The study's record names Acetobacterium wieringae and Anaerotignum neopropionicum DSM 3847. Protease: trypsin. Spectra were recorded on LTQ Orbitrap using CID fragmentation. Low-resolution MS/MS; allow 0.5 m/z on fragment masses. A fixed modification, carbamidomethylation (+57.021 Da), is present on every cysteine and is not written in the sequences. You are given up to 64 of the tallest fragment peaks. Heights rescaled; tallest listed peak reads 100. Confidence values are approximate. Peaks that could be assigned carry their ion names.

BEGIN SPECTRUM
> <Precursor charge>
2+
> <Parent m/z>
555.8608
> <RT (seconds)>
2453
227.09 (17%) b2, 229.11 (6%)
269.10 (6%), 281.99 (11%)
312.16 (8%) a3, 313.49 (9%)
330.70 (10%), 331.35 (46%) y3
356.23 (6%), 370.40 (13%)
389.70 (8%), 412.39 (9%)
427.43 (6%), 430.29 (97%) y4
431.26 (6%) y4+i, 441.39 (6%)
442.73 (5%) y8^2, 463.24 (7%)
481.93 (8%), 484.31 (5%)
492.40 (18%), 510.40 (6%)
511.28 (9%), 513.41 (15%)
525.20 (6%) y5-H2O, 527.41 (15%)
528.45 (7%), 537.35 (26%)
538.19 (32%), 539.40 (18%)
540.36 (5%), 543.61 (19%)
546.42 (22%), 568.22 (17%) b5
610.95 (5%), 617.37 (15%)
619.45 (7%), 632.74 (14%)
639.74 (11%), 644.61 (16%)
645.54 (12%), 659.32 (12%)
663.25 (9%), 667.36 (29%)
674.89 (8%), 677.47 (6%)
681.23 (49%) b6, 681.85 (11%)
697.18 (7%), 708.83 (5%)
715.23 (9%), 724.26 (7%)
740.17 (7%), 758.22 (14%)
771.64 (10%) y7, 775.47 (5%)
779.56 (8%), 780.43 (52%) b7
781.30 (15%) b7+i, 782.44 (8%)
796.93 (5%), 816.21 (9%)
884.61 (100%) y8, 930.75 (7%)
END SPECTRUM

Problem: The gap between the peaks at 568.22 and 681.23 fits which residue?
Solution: The distance between the peaks is 113.01, which fits the residue mass of leucine or isoleucine (L/I), 113.08.

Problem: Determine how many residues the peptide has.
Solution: 10 residues.

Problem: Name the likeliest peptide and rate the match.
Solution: {"IILDILVPSK": "confident"}

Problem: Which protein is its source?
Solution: ATP-dependent protease ATPase subunit ClpY (clpY, A0A1F2PDL3, Acetobacterium wieringae), residues 130 to 139.

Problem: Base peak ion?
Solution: At m/z 884.61 the ion is y8, which denotes the last 8 residues (LDILVPSK), charge 1+.